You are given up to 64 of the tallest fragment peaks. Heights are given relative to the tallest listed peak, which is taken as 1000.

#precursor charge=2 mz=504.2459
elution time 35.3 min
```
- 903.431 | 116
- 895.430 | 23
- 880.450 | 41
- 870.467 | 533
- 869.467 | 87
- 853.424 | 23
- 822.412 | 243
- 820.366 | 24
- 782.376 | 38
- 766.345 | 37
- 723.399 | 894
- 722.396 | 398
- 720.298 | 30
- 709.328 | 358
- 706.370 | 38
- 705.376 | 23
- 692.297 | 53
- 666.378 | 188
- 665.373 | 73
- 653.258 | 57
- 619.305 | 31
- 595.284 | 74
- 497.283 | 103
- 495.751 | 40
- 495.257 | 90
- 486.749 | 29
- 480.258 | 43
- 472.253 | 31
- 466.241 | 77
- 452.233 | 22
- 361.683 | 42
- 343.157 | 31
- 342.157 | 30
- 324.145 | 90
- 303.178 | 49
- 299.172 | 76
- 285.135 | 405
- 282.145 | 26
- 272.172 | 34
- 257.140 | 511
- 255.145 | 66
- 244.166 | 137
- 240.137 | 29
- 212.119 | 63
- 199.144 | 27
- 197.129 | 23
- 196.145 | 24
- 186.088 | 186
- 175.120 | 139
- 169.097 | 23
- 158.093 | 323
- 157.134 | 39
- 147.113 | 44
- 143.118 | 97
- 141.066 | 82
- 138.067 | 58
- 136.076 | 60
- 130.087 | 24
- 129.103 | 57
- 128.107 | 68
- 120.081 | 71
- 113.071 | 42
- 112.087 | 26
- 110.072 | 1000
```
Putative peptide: NALNEYQR
Estimated confidence: fairly confident
Mods: none
Elemental formula: C42H66N14O15
Explained intensity: 22%
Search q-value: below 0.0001
Species: Bombyx mori
Residues the ladder does not order: N1-A2
Fragment ions: imm R-NH3 at 112.087; imm Y at 136.076; a2 at 158.093; y1 at 175.120; b2 at 186.088; b3-NH3 at 282.145; b3 at 299.172; y2 at 303.178; y3 at 466.241; y4 at 595.284; y5-NH3 at 692.297; y5 at 709.328; y6 at 822.412

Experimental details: Sample organism: Bombyx mori. Recorded for this sample: material: whole animal; time: pupa, day 3 post-pupation; stage: pupa. Digested with trypsin. Fragmentation by HCD; spectra measured on Orbitrap Exploris 480.